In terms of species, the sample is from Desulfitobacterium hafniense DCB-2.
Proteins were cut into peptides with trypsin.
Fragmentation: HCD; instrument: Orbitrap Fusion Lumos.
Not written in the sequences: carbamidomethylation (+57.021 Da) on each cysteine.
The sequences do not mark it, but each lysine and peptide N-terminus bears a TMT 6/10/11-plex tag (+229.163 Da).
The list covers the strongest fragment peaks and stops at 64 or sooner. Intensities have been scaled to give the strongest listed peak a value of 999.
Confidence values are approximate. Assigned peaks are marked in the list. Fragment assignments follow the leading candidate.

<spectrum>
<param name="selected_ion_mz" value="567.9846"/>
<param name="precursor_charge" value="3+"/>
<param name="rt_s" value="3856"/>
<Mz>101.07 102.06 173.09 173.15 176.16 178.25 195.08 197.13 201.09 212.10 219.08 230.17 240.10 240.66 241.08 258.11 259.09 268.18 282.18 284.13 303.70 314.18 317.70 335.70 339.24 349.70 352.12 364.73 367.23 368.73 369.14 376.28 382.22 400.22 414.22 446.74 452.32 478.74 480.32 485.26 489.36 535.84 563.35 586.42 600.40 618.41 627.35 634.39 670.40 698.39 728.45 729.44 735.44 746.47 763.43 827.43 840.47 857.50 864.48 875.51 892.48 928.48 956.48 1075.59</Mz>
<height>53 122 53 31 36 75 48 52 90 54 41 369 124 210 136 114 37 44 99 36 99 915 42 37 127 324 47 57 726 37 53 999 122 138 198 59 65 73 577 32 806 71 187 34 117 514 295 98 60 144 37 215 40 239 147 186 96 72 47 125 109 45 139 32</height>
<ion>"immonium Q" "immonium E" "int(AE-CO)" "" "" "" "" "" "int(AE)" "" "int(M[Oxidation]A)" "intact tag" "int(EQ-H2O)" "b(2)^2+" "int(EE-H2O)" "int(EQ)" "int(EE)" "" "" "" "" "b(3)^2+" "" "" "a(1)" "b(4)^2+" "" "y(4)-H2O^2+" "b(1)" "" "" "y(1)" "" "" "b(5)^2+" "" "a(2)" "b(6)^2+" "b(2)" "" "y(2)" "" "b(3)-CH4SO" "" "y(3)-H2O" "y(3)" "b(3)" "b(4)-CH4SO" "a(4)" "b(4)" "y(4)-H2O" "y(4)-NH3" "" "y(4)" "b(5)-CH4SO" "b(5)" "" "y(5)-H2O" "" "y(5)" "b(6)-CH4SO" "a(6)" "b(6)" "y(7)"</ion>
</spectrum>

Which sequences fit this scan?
{"HLM[Oxidation]AEEQELK": 0.99}

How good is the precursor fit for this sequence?
Error +8.6 ppm vs. calculated m/z 567.9797.

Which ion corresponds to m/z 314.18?
m/z 314.18 is assigned as b(3)^2+, that is, the first 3 residues (HLM), charge 2+.

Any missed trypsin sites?
It has none.

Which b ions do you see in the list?
b1, b2, b3, b4, b5 and b6.